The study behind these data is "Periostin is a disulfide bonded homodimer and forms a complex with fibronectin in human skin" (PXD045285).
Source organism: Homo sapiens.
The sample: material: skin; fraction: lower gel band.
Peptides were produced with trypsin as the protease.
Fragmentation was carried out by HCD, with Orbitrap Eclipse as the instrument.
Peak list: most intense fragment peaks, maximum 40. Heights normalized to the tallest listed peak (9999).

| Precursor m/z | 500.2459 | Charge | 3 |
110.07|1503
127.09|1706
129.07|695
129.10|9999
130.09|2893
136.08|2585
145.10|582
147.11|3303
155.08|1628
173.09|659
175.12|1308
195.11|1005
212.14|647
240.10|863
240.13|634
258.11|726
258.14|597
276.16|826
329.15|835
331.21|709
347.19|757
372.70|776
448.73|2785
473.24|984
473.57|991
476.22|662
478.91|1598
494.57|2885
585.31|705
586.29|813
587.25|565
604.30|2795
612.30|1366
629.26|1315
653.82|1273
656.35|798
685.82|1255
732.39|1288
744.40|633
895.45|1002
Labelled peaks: 147.11 [y1], 276.16 [y2], 347.19 [y3], 604.30 [y5], 732.39 [y6], 685.82 [y11^2], 476.22 [b4], 895.45 [b7], 612.30 [b10^2], 129.10 [y1-H2O], 130.09 [y1-NH3], 258.14 [y2-H2O], 586.29 [y5-H2O], 653.82 [y11-CH4SO^2], 212.14 [b2-CH4SO], 587.25 [b5-NH3], 478.91 [parent-CH4SO^3], 494.57 [parent-NH3^3], 240.10 [EQ-H2O internal], 258.11 [EQ internal], 329.15 [AEQ internal], 136.08 [Y immonium]
Peptide call: KM(+15.99)AEQYKEQAEK (confident)
PTMs: oxidation on M2
Elemental formula: C63H103N17O23S
Calculated monoisotopic mass: 1497.7133 Da
Mass error: +1.7 ppm
Taxon: Homo sapiens
Precursor neutral mass: 1497.716 Da